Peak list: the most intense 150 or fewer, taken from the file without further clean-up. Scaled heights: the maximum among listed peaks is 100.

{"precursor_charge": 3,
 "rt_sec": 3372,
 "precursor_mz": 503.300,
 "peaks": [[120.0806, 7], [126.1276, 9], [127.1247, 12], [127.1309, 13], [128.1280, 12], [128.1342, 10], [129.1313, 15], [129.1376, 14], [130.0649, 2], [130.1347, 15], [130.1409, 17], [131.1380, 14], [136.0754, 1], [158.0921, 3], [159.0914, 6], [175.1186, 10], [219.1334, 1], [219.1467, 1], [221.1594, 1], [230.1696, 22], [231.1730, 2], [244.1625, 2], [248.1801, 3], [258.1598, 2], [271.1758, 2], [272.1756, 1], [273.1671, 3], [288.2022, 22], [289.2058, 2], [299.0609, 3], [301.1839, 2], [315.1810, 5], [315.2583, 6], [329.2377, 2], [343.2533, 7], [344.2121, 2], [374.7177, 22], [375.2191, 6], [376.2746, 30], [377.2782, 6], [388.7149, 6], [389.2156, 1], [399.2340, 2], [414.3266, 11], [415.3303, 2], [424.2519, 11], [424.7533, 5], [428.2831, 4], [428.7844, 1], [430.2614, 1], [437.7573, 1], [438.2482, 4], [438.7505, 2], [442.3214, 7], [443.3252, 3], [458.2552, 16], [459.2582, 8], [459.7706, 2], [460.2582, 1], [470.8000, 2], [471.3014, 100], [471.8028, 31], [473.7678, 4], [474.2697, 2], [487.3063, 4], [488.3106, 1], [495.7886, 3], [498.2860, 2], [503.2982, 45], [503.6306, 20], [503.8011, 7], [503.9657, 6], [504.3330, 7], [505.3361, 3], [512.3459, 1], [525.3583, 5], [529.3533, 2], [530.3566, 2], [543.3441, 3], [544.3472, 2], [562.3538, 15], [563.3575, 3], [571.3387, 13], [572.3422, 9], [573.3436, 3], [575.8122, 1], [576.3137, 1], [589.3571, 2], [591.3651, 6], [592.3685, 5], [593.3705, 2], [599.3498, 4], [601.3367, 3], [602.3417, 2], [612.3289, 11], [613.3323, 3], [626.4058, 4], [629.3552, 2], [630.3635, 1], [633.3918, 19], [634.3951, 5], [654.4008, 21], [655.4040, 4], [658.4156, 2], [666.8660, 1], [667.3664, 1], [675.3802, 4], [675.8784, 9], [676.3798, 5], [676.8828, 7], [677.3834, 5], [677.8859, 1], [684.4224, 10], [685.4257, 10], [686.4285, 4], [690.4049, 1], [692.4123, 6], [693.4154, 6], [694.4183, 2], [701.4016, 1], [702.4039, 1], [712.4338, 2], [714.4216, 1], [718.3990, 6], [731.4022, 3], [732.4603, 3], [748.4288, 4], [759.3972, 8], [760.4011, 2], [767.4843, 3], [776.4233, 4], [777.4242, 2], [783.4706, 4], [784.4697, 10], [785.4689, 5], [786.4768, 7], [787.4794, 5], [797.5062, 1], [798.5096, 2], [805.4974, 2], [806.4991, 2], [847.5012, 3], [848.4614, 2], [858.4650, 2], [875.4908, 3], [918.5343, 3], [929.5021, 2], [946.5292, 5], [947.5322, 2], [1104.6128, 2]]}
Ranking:
1. [TMT6plex]-RENFVAWK[TMT6plex]: 0.90
Molecular formula: C65[13C]8H112N16[15N]2O16 | Intensity explained: 42% | Bond coverage: 6 of 7 | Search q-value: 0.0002 | Protein match: DnaJ homolog subfamily C member 25 homolog (CG7872, Q9VXT2) | Position in protein: 290-297 | Species: Drosophila melanogaster | Order not shown by the fragments: R1-E2
Ions assigned:
376.27 → y1
562.35 → y2
633.39 → y3
732.46 → y4
258.16 → b2++
629.36 → b3
315.18 → b3++
776.42 → b4
388.71 → b4++
875.49 → b5
438.25 → b5++
946.53 → b6
473.77 → b6++
544.35 → y2-H2O
273.17 → y2-NH3++
498.29 → b2-NH3
612.33 → b3-NH3
759.40 → b4-NH3
858.47 → b5-NH3
929.50 → b6-NH3
748.43 → a4
847.50 → a5
918.53 → a6
503.30 → precursor+++
120.08 → imm F
159.09 → imm W
230.17 → cleaved tag
126.13 → reporter ion
127.12 → reporter ion
127.13 → reporter ion
128.13 → reporter ion
128.13 → reporter ion
129.13 → reporter ion
129.14 → reporter ion
130.13 → reporter ion
130.14 → reporter ion
131.14 → reporter ion
231.17 → cleaved tag isotope
377.28 → y1 isotope
389.22 → b4++ isotope
438.75 → b5++ isotope
474.27 → b6++ isotope
503.63 → precursor+++ isotope
503.97 → precursor+++ 2nd isotope
563.36 → y2 isotope
613.33 → b3-NH3 isotope
634.40 → y3 isotope
760.40 → b4-NH3 isotope
777.42 → b4 isotope
947.53 → b6 isotope

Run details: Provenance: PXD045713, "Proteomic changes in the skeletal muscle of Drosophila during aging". The biological source of the sample is Drosophila melanogaster. The peptides result from digestion with trypsin. The measurements used Orbitrap Fusion as the mass spectrometer and HCD for fragmentation.